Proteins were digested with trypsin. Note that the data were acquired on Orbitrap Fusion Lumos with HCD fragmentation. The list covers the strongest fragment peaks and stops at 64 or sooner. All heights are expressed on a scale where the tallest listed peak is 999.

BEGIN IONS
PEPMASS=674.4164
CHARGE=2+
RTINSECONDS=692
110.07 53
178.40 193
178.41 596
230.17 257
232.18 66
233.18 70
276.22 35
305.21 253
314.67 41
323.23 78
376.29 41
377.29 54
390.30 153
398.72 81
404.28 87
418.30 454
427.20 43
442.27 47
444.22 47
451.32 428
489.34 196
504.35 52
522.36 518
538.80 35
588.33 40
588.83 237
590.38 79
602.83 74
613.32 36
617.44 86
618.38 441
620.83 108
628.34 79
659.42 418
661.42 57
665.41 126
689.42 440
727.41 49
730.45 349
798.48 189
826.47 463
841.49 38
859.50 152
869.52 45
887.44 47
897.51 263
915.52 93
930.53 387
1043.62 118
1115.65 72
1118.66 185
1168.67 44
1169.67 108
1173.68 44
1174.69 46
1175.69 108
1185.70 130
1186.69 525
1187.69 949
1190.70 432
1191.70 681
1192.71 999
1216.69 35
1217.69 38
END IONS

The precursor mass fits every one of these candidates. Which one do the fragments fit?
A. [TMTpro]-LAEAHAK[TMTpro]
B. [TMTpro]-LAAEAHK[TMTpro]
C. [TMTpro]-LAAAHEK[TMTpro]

It's A: [TMTpro]-LAEAHAK[TMTpro].

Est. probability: 0.99
Fragment annotation: 110.07 imm(H), 305.21 intact tag, 390.30 a1, 418.30 b1, 451.32 y1, 489.34 b2, 522.36 y2, 590.38 a3, 618.38 b3, 659.42 y3, 661.42 a4, 665.41 precursor-H2O++, 689.42 b4, 730.45 y4, 798.48 a5, 826.47 b5, 841.49 y5-H2O, 859.50 y5, 869.52 a6, 897.51 b6, 930.53 y6